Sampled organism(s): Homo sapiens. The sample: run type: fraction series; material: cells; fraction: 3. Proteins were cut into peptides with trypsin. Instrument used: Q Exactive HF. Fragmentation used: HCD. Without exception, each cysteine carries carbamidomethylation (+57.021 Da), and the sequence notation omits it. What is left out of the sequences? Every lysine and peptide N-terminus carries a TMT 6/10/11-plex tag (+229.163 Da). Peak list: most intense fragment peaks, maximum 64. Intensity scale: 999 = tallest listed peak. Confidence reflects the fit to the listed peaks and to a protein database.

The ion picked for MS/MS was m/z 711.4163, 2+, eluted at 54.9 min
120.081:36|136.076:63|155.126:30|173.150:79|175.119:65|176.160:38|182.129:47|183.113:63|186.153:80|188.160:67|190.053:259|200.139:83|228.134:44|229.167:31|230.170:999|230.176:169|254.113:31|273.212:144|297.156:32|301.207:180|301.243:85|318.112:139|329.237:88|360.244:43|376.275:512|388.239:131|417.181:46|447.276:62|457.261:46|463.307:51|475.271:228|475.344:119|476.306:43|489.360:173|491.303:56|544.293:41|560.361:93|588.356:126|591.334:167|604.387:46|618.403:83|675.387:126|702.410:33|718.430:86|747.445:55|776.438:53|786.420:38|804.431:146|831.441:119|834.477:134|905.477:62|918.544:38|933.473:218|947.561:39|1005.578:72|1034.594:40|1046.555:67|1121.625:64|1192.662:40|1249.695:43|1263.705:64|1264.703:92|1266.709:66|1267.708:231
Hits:
- ASSLSEELK (confidence 0.99)
Matched intensity: 57%
Backbone bonds with an ion: 8 of 8
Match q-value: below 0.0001
From protein: Kinetochore-associated protein DSN1 homolog (DSN1, Q9H410)
Organism: Homo sapiens
Residues whose order the peaks leave open: none
Fragment ions:
120.081:36 <unknown>|136.076:63 <unknown>|155.126:30 <unknown>|173.150:79 <unknown>|175.119:65 <unknown>|176.160:38 <unknown>|182.129:47 <unknown>|183.113:63 <unknown>|186.153:80 <unknown>|188.160:67 <unknown>|190.053:259 <unknown>|200.139:83 <unknown>|228.134:44 <unknown>|229.167:31 <unknown>|230.170:999 <whole tag>|230.176:169 <unknown>|254.113:31 <unknown>|273.212:144 <a1+>|297.156:32 <unknown>|301.207:180 <b1+>|301.243:85 <unknown>|318.112:139 <unknown>|329.237:88 <unknown>|360.244:43 <a2+>|376.275:512 <y1+>|388.239:131 <b2+>|417.181:46 <unknown>|447.276:62 <a3+>|457.261:46 <b3-H2O+>|463.307:51 <unknown>|475.271:228 <b3+>|475.344:119 <unknown>|476.306:43 <unknown>|489.360:173 <y2+>|491.303:56 <unknown>|544.293:41 <unknown>|560.361:93 <a4+>|588.356:126 <b4+>|591.334:167 <unknown>|604.387:46 <unknown>|618.403:83 <y3+>|675.387:126 <b5+>|702.410:33 <prec-H2O++>|718.430:86 <unknown>|747.445:55 <y4+>|776.438:53 <a6+>|786.420:38 <b6-H2O+>|804.431:146 <b6+>|831.441:119 <unknown>|834.477:134 <y5+>|905.477:62 <a7+>|918.544:38 <unknown>|933.473:218 <b7+>|947.561:39 <y6+>|1005.578:72 <unknown>|1034.594:40 <y7+>|1046.555:67 <b8+>|1121.625:64 <y8+>|1192.662:40 <unknown>|1249.695:43 <unknown>|1263.705:64 <unknown>|1264.703:92 <unknown>|1266.709:66 <unknown>|1267.708:231 <unknown>